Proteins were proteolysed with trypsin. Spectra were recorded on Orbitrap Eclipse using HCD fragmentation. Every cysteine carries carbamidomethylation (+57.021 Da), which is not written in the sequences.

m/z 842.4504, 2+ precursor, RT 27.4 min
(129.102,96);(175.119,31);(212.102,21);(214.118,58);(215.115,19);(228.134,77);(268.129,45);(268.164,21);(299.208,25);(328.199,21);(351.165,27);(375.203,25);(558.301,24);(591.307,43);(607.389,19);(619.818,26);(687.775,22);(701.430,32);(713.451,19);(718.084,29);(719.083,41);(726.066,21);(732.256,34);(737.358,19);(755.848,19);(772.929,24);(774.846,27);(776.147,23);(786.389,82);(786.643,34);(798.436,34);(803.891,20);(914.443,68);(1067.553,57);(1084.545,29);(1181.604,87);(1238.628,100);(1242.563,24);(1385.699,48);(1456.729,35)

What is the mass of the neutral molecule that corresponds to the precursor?
The value is 1682.886 Da, the product of (m/z − 1.00728) and 2.

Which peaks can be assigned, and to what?
175.119 is y1 +R | 558.301 is y6 | 786.389 is y9 +GGN | 914.443 is y10 +Q | 1084.545 is y12 +GL | 1181.604 is y13 +P | 591.307 is y13++ | 1238.628 is y14 +G | 619.818 is y14++ | 1385.699 is y15 +F | 1456.729 is y16 +A | 299.208 is b3 +VKA | 212.102 is int(GPG) | 268.164 is int(PGL)

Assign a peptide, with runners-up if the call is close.
- VKAFGPGLQGGNAGSPAR [near certain]

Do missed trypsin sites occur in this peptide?
The sequence shows 1: after K2.